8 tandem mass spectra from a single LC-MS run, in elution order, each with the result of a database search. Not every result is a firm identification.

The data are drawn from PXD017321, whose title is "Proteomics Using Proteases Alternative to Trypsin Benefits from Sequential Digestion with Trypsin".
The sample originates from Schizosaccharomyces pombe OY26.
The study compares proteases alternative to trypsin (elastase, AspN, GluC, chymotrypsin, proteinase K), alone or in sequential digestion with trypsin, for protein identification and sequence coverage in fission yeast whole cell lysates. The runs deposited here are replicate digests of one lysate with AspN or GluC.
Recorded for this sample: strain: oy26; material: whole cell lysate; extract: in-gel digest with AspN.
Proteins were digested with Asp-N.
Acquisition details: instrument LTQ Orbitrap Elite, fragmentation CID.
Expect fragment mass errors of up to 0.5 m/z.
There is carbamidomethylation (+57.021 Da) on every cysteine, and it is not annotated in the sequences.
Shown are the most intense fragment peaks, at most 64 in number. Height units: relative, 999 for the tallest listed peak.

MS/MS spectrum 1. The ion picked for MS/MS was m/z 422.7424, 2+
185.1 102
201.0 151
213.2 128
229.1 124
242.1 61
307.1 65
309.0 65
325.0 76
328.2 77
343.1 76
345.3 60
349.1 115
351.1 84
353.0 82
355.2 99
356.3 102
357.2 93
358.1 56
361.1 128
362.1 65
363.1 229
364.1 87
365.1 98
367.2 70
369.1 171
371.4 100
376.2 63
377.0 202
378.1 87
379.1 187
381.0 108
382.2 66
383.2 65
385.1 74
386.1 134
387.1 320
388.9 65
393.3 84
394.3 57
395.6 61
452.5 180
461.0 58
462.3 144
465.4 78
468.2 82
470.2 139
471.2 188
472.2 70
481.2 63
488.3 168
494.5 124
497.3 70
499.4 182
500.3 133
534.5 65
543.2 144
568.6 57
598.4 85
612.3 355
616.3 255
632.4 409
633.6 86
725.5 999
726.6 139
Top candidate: DLKPSAIT [fairly high]
Precursor error: +0.1 ppm
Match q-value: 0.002
What each peak is:
* 201.0 = a2
* 229.1 = b2
* 357.2 = b3
* 488.3 = y5
* 598.4 = y6-H2O
* 612.3 = b6
* 616.3 = y6
* 725.5 = b7
* 726.6 = b7 M+1

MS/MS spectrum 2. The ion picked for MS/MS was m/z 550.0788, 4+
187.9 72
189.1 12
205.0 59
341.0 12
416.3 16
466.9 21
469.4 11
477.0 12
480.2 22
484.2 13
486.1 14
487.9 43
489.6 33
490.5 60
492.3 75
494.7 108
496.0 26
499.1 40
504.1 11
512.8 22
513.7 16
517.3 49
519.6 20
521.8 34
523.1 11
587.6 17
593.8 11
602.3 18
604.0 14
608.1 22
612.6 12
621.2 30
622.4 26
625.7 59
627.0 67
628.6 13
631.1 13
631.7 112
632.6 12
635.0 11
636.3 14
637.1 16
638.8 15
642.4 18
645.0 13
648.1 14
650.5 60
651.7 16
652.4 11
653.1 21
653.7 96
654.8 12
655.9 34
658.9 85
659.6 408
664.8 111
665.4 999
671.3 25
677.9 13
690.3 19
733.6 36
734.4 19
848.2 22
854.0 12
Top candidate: DQLIKRRGKSGLLKLNATW [medium]
What each peak is:
* 205.0 = y1
* 631.7 = b17^3
* 665.4 = b18^3
* 733.6 = b13^2

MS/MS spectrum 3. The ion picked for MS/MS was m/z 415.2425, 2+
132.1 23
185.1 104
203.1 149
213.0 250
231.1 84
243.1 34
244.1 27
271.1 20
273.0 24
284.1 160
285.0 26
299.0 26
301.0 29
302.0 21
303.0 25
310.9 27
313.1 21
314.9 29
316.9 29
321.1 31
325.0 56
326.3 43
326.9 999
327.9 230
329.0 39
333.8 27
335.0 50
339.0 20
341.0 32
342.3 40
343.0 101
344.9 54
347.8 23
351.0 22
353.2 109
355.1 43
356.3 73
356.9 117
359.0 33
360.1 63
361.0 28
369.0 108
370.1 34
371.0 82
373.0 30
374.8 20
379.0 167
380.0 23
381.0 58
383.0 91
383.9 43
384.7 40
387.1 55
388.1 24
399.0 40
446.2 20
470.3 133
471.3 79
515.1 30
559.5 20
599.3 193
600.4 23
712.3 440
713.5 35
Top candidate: DRVVELV [low]
What each peak is:
* 213.0 = y2-H2O
* 231.1 = y2
* 343.0 = a3
* 353.2 = b3-H2O
* 356.9 = b6^2
* 360.1 = y3
* 371.0 = b3
* 470.3 = b4
* 599.3 = b5
* 600.4 = b5 M+1
* 712.3 = b6

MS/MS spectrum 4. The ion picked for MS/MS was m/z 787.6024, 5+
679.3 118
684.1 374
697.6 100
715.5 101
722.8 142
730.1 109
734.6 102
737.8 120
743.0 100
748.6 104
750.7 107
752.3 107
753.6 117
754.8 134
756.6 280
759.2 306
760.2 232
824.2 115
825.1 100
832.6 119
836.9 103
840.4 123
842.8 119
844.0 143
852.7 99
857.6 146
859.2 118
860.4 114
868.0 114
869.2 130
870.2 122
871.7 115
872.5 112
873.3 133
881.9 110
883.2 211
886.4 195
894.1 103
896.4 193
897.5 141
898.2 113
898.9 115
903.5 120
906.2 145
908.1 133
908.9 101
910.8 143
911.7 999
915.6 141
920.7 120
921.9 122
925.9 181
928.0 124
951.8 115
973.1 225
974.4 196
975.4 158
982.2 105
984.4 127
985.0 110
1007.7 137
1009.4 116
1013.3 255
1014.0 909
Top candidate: unknown

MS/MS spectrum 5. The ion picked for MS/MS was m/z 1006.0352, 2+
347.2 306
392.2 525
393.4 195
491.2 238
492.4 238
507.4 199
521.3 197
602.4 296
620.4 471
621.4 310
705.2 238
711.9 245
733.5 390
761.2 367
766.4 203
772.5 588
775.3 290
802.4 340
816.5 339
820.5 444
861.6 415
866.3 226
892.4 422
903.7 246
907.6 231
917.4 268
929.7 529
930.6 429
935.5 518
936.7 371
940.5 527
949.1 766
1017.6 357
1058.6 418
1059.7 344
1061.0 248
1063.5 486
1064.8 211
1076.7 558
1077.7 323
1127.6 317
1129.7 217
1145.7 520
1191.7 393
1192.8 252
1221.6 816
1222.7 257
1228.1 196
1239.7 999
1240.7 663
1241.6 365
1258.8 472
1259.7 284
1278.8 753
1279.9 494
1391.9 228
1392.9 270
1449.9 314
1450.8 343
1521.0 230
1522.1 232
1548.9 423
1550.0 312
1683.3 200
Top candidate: unidentified

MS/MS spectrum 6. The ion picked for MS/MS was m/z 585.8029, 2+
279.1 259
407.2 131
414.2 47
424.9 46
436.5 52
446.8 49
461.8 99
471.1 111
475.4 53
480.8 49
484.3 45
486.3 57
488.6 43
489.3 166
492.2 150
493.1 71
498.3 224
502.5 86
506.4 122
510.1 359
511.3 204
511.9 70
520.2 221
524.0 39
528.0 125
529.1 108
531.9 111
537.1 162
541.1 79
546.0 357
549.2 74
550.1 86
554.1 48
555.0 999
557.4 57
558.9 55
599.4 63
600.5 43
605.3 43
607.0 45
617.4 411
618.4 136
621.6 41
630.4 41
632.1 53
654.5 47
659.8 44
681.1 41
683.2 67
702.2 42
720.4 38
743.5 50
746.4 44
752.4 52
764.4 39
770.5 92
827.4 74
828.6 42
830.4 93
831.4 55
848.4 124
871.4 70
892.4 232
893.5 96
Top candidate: not identified

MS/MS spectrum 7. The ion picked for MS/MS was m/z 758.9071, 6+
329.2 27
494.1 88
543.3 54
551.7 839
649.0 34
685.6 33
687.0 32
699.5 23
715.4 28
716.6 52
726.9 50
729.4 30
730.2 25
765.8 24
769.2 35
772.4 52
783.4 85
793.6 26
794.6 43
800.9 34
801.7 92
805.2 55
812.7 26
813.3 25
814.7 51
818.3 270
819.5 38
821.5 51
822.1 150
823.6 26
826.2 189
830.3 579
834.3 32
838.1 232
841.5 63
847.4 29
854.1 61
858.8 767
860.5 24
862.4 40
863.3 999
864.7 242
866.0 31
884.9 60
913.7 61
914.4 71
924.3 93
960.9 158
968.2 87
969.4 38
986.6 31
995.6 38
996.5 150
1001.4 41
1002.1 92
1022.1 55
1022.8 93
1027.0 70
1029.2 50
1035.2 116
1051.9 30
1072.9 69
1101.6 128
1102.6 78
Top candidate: DKPNKKKFDPRVWIHEGEKTMTKRVLTALEDFYTVNTL [low]
What each peak is:
* 329.2 = y3-H2O
* 494.1 = b8^2
* 551.7 = b9^2
* 821.5 = b7-H2O
* 986.6 = b8
* 1101.6 = y9 or b9

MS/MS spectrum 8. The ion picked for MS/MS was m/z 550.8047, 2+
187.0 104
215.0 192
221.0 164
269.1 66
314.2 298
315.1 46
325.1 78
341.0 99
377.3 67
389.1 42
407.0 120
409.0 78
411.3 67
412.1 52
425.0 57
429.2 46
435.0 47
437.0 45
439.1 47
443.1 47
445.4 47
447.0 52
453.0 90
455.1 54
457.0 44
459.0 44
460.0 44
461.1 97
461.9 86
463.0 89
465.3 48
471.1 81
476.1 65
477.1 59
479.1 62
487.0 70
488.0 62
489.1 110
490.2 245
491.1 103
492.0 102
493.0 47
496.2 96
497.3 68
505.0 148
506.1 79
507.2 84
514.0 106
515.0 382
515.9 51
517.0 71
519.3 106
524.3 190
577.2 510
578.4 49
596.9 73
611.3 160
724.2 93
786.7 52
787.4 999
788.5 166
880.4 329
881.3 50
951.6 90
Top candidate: no peptide assigned